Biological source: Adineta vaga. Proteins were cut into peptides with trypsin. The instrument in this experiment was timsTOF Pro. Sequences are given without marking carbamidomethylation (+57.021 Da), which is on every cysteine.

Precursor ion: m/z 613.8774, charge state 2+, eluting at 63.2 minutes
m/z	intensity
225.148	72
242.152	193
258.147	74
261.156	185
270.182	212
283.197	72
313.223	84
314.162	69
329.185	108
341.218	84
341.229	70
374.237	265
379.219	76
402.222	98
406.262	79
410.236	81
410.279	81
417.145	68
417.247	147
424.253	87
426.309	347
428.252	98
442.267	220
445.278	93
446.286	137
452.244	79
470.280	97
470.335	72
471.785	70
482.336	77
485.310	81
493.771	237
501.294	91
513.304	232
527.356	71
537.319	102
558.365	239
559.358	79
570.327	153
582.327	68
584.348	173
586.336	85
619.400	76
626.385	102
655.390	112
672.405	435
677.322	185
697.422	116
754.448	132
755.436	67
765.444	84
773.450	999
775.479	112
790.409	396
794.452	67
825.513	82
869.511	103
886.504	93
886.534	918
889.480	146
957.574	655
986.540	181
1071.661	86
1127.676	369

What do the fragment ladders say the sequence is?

At charge 2+, a precursor m/z of 613.8774 gives a neutral mass of 1225.740 Da.

Start at 19.018 (water plus a proton) and follow the y series from the C-terminus:
y2 261.156: +242.138 = a gap that could be E + L/I, or K + N
y3 374.237: +113.081 = L/I
y4 445.278: +71.041 = A
y5 558.365: +113.087 = L/I
y6 672.405: +114.040 = N
y7 773.450: +101.045 = T
y8 886.534: +113.084 = L/I
y9 957.574: +71.040 = A
y11 1127.676: +170.102 = a gap that could be A + V, or G + L/I
The gap from the last y ion to the whole peptide (MH+) is 99.07, which corresponds to V

We read the b series from the N-terminus, starting from a proton (1.007):
b ion 270.182: +269.175 = a gap that could be L/I + R
b ion 341.218: +71.036 = A

Combined: V[gap 170.102]ALTNLAL[gap 242.138]. These steps give only the mass of each gap. L is written for L/I.

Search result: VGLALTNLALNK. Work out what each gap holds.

170.102 Da is GL, whose residues add up to 170.106.
242.138 Da is NK, whose residues add up to 242.138.
Total: 1225.739 Da calculated, 1225.740 Da from the precursor.

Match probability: 99%
Marked peaks: 242.152: internal GLA, 261.156: y(2), 270.182: b(3), 313.223: a(4), 341.218: b(4), 374.237: y(3), 428.252: y(4)-NH3, 442.267: internal LTNL, 445.278: y(4), 470.280: y(9)-H2O++, 558.365: y(5), 672.405: y(6), 755.436: y(7)-H2O, 765.444: b(8)-NH3, 773.450: y(7), 869.511: y(8)-NH3, 886.534: y(8), 957.574: y(9), 1127.676: y(11)
Probably mixed in: LEPVIMELER, 2+, precursor 614.83. Ions: 417.247: y(3), 790.409: y(6), 889.480: y(7), 986.540: y(8)